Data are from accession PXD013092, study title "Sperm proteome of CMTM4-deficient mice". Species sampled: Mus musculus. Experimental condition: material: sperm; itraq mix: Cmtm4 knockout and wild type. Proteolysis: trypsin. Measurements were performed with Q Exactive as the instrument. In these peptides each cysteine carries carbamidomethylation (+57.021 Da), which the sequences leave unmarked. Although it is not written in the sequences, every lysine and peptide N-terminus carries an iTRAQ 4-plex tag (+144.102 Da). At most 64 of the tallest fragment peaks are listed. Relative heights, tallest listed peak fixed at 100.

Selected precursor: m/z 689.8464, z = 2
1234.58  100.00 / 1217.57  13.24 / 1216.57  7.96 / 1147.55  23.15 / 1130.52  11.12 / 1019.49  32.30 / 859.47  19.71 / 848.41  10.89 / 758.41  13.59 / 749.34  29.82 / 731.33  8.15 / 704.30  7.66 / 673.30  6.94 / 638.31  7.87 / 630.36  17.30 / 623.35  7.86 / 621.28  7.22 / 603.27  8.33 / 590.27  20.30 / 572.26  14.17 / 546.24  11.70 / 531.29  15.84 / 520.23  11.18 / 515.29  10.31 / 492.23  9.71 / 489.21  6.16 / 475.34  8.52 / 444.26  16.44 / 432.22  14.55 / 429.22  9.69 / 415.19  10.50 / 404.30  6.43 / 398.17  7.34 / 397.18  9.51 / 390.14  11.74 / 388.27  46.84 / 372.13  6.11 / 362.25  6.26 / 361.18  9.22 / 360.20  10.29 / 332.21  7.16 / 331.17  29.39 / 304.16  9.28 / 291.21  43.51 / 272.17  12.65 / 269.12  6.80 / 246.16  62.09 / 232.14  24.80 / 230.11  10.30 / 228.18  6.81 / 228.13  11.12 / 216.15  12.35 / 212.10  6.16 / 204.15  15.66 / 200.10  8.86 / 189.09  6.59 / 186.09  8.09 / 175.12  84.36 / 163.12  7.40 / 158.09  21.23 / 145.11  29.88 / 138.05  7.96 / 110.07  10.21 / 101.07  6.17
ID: SQCTQVVQER
Confidence in the match: confident
Modified residues: only the fixed ones
Chemical formula: C52[13C]3H95N18[15N]O20S
Theoretical neutral mass: 1377.6792 Da
Precursor error: -0.7 ppm
Share of listed intensity explained: 45%
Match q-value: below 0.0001
Taxon: Mus musculus
Measured neutral mass: 1377.678 Da
Annotation:
mz,ion
101.07,Q immonium
145.11,whole tag
158.09,y1-NH3
175.12,y1
204.15,a1
232.14,b1
304.16,y2
332.21,a2
360.20,b2
372.13,QCT-H2O internal
390.14,QCT internal
415.19,y3-NH3
432.22,y3
489.21,CTQV internal
492.23,a3
520.23,b3
531.29,y4
603.27,b4-H2O
621.28,b4
630.36,y5
731.33,b5-H2O
749.34,b5
758.41,y6
848.41,b6
859.47,y7
1019.49,y8
1130.52,y9-NH3
1147.55,y9